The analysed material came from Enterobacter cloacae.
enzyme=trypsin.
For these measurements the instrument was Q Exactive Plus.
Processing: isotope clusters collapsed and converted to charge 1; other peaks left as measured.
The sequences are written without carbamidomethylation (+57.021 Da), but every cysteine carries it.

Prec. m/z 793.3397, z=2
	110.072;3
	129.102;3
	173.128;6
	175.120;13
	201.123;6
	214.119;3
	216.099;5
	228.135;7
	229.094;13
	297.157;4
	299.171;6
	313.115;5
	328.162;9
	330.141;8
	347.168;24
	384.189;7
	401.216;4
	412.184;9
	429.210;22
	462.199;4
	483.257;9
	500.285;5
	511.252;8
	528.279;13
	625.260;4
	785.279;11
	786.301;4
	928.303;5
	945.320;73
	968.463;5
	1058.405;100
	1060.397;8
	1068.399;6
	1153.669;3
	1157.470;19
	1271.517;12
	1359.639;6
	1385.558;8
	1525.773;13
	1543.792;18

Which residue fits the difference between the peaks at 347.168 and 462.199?
Observed 115.031, residue mass 115.027, matched to aspartate (D).

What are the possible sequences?
VTNNVICCYDGDR, firm

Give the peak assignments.
1058.41 = y8 | 945.32 = y7 | 347.17 = y3 | 429.21 = b4 | 1157.47 = y9 | 175.12 = y1 | 229.09 = internal NN | 528.28 = b5 | 1271.52 = y10 | 412.18 = b4-NH3 | 328.16 = internal NNV | 330.14 = y3-NH3 | 511.25 = b5-NH3 | 1385.56 = y11 | 173.13 = a2 | 201.12 = b2 | 216.10 = internal TN | 928.30 = y7-NH3 | 500.29 = a5 | 462.20 = y4 | 625.26 = y5 | 297.16 = b3-H2O | 401.22 = a4 | 214.12 = internal NV

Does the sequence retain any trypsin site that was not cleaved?
It has none.

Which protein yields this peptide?
DNA primase (dnaG, A0A6S5JS46), residues 300 to 312.